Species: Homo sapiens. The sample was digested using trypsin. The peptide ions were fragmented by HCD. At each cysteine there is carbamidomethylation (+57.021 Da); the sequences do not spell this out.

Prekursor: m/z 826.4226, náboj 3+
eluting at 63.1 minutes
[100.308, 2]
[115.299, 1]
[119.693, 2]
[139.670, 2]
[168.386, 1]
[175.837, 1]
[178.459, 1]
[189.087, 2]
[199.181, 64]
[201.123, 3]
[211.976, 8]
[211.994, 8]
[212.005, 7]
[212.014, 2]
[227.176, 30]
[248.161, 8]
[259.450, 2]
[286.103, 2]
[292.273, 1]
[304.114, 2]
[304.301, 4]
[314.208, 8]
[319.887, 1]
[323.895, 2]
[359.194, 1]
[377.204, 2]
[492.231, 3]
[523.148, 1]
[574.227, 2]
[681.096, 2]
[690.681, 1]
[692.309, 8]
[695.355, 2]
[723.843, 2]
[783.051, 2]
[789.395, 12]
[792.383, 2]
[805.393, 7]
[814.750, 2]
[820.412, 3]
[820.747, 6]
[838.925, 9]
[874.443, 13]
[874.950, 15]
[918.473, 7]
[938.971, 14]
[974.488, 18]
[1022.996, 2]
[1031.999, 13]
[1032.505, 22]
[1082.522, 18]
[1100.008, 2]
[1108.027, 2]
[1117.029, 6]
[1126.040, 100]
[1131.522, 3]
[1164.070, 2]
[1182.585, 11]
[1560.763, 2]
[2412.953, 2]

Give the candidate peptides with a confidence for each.
1) LLSTDAEAVSTRWEIIAEDETK | very strong, 99%

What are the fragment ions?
{"y(2)": 248.161, "y(3)": 377.204, "y(4)": 492.231, "y(6)": 692.309, "y(7)": 805.393, "y(8)": 918.473, "y(11)++": 695.355, "y(13)++": 789.395, "y(14)++": 838.925, "y(15)++": 874.443, "y(16)++": 938.971, "y(17)++": 974.488, "y(18)++": 1031.999, "y(19)++": 1082.522, "y(20)++": 1126.040, "y(21)++": 1182.585, "b(2)": 227.176, "b(3)": 314.208, "y(3)-H2O": 359.194, "y(13)-NH3": 1560.763, "y(18)-H2O++": 1022.996, "y(20)-H2O++": 1117.029, "a(2)": 199.181, "precursor-H2O+++": 820.412, "precursor-NH3+++": 820.747, "ST internal": 189.087, "LS internal": 201.123, "STD-H2O internal": 286.103, "STD internal": 304.114, "y(15)++ isotope": 874.950, "y(18)++ isotope": 1032.505}

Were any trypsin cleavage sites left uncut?
Missed cleavage count: 1; located after R12.

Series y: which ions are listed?
y2, y3, y4, y6, y7, y8, y11, y13, y14, y15, y16, y17, y18, y19, y20 and y21.

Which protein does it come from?
Transcription initiation factor TFIID subunit 7 (TAF7, Q15545), residues 169 to 190.